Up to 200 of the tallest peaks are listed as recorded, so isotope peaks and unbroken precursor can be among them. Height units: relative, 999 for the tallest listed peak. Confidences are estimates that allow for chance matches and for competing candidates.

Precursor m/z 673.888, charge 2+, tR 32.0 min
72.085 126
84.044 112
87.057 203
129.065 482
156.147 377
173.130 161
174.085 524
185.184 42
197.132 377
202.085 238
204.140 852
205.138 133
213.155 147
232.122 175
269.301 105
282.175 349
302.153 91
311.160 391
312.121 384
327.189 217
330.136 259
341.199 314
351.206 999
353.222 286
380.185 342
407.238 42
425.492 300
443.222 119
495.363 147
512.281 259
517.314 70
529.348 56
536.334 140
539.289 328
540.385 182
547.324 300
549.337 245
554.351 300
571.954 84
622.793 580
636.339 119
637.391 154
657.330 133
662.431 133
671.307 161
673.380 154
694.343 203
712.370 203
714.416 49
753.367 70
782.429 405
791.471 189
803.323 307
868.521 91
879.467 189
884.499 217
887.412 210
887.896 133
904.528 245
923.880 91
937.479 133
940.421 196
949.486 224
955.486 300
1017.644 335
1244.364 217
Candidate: GANSLLELVVFGK
Confidence: 0.99
Also possible: none
Chemical formula: C62H103N15O18; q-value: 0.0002; Species: Apis mellifera; Precursor neutral mass: 1345.761 Da; Termini: one end was not made by the enzyme; Residues the ladder does not order: G1-A2, N3-S4, G12-K13
Explained peaks: 84.044 immonium E-H2O, 87.057 immonium N, 129.065 b2, 204.140 y2, 312.121 b4-H2O, 330.136 b4, 351.206 y3, 443.222 b5, 539.289 b6-NH3, 549.337 y5, 662.431 y6, 791.471 y7, 879.467 b9-H2O, 904.528 y8, 1017.644 y9

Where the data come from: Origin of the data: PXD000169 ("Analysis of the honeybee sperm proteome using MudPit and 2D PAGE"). Sample source (organism): Apis mellifera. Experimental condition: material: sperm; time: adult male, 2-3 weeks after emergence; method: MudPIT, strong cation exchange then C18, Agilent QTOF. Peptides were produced with trypsin as the protease.